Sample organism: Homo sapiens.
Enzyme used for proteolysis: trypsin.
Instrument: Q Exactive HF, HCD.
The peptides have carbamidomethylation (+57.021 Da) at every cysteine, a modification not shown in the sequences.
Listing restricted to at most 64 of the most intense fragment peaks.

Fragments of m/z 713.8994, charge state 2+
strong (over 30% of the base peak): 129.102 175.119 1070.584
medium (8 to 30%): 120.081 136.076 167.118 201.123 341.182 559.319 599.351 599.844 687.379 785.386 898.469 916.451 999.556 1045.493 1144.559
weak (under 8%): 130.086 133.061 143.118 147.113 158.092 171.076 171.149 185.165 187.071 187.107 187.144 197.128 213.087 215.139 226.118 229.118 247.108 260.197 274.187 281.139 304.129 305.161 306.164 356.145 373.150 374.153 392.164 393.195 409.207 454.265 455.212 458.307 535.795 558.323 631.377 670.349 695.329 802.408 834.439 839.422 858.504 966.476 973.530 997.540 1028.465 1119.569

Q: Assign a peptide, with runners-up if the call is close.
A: DLKPDNILITER [near certain, 99%]

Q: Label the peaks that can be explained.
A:
y1: 175.119
y5: 631.377
y7: 858.504
y8: 973.530
y9: 1070.584
y9++: 535.795
y10++: 599.844
b2: 229.118
b4: 454.265
y1-NH3: 158.092
a2: 201.123
internal-KPD: 341.182
Likely also present: MAKPEEVLVVENDQGEVVR [z=3] - y2 274.187, y5 559.319, y6 687.379, b7 785.386, y7 802.408, b8 898.469, y8 916.451, b9 997.540, y9 1045.493, y10 1144.559